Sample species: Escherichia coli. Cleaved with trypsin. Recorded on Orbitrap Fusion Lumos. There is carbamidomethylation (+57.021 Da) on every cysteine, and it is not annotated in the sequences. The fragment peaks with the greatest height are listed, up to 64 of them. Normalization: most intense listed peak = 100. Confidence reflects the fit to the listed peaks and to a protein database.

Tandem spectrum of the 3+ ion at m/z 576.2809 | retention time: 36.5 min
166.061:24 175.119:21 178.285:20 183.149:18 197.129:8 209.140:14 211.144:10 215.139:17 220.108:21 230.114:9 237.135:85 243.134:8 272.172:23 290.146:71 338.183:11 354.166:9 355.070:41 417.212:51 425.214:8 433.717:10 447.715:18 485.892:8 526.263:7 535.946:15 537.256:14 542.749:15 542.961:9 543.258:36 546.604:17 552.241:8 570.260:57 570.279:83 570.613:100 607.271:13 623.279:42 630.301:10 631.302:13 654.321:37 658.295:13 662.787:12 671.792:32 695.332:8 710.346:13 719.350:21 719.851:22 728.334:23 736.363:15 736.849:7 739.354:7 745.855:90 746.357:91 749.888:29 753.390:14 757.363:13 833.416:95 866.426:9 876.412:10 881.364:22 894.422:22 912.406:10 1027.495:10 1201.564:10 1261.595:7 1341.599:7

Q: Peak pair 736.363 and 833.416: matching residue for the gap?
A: The distance between the peaks is 97.053, which fits the residue mass of proline (P), 97.053.

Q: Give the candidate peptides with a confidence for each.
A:
  VHTQYAGHPIAFDDR - 99%

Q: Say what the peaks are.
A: {"y1": 175.119, "int PI-CO": 183.149, "a2": 209.140, "int PI": 211.144, "int TQ": 230.114, "b2": 237.135, "y2": 290.146, "b3": 338.183, "y7^2": 417.212, "b8^2": 447.715, "y14^3": 543.258, "y4": 552.241, "parent-H2O^3": 570.279, "parent-H2O^3+i": 570.613, "y5": 623.279, "y11^2": 631.302, "y12^2": 695.332, "b13-H2O^2": 710.346, "b13^2": 719.350, "b13^2+i": 719.851, "y6": 736.363, "y13-H2O^2": 736.849, "b7-H2O": 739.354, "y13^2": 745.855, "y13^2+i": 746.357, "b7": 757.363, "y7": 833.416, "a8": 866.426, "b8-H2O": 876.412, "b8": 894.422, "y9": 1027.495, "y11": 1261.595}